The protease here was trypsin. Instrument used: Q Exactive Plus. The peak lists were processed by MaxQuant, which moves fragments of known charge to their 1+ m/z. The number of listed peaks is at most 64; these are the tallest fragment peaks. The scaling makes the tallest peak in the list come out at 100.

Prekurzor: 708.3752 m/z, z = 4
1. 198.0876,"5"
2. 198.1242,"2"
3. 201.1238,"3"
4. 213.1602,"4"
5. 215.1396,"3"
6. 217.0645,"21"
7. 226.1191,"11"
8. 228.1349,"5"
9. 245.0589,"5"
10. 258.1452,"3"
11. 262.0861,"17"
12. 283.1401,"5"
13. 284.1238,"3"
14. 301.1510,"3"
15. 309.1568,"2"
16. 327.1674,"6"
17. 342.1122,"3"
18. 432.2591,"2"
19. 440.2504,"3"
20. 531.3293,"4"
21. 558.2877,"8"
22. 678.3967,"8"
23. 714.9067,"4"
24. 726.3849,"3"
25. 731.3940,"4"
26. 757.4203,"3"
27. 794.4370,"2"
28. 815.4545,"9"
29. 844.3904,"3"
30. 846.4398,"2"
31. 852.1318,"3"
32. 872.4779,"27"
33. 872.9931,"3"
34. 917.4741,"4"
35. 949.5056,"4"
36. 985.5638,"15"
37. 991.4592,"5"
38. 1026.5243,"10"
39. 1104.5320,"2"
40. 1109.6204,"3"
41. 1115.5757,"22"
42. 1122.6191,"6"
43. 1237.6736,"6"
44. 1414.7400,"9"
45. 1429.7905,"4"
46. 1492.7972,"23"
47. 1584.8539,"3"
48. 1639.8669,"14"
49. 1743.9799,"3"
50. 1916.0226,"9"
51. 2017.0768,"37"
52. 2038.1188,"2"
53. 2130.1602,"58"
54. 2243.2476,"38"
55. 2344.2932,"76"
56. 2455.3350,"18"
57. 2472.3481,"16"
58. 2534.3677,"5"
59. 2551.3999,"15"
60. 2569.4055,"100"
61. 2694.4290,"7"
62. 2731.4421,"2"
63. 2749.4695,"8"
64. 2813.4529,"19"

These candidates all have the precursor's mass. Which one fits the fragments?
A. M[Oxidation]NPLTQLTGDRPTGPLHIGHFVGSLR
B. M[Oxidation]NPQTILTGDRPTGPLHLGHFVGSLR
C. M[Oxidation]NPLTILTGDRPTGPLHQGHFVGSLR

Option B: M[Oxidation]NPQTILTGDRPTGPLHLGHFVGSLR. Number of matched b and y ions: 15 for A, 17 for B and 8 for C.

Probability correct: 0.99
Matched peaks: 432.2591 [y4] | 531.3293 [y5] | 678.3967 [y6] | 815.4545 [y7] | 872.4779 [y8] | 985.5638 [y9] | 1122.6191 [y10] | 794.4370 [y15²⁺] | 1743.9799 [y16] | 1916.0226 [y18] | 2017.0768 [y19] | 2130.1602 [y20] | 2243.2476 [y21] | 2344.2932 [y22] | 2472.3481 [y23] | 2569.4055 [y24] | 262.0861 [b2] | 949.5056 [y18-H2O²⁺] | 2455.3350 [y23-NH3] | 2551.3999 [y24-H2O] | 198.0876 [b2-CH4SO] | 245.0589 [b2-NH3] | 342.1122 [b3-NH3] | 198.1242 [PQ-CO internal] | 201.1238 [SL internal] | 215.1396 [TI internal] | 226.1191 [PQ internal] | 258.1452 [GSL internal] | 309.1568 [PQT-H2O internal] | 327.1674 [PQT internal] | 440.2504 [PQTI internal]